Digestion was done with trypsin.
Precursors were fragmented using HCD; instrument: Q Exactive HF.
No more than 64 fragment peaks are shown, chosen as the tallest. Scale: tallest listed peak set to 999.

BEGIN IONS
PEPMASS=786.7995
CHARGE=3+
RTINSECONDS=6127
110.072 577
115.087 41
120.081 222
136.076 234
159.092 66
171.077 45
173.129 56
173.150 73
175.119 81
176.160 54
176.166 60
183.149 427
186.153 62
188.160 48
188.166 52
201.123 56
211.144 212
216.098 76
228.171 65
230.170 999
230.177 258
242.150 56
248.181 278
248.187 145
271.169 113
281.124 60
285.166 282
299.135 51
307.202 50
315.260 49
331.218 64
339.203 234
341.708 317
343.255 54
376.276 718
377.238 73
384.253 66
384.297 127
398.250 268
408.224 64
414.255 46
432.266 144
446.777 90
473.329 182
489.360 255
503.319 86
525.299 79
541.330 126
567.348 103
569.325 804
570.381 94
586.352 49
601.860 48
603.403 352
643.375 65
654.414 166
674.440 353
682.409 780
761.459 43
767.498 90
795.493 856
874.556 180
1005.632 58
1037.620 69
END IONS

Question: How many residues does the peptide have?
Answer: It has 17 residues.

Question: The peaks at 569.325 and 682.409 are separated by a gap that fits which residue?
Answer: Spacing 113.084 -> leucine or isoleucine (L/I), residue mass 113.084.

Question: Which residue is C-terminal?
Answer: Lysine, K.

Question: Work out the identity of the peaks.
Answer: y1+ (376.276) | y2+ (489.360) | y3+ (603.403) | y4+ (674.440) | y6+ (874.556) | y7+ (1037.620) | b1+ (331.218) | b2+ (432.266) | b3+ (569.325) | b3++ (285.166) | b4+ (682.409) | b4++ (341.708) | b5+ (795.493) | b5++ (398.250) | b6++ (446.777) | b7+ (1005.632) | b7++ (503.319) | b8++ (567.348) | b2-H2O+ (414.255) | b9-H2O++ (601.860) | a3+ (541.330) | a4+ (654.414) | a5+ (767.498) | int. SL-CO (173.129) | int. LP-CO (183.149) | int. SL (201.123) | int. LP (211.144) | int. QS (216.098) | int. IQ (242.150) | int. PIQ (339.203) | imm. H (110.072) | imm. Y (136.076) | intact tag (230.170)

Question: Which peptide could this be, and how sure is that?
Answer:
1. [TMT6plex]-TTHLLPIQSTYSLANIK[TMT6plex] 0.99

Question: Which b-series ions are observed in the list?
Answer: b1, b2, b3, b4, b5, b6, b7 and b8.

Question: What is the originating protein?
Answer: NK-tumor recognition protein (NKTR, P30414), residues 640 to 656.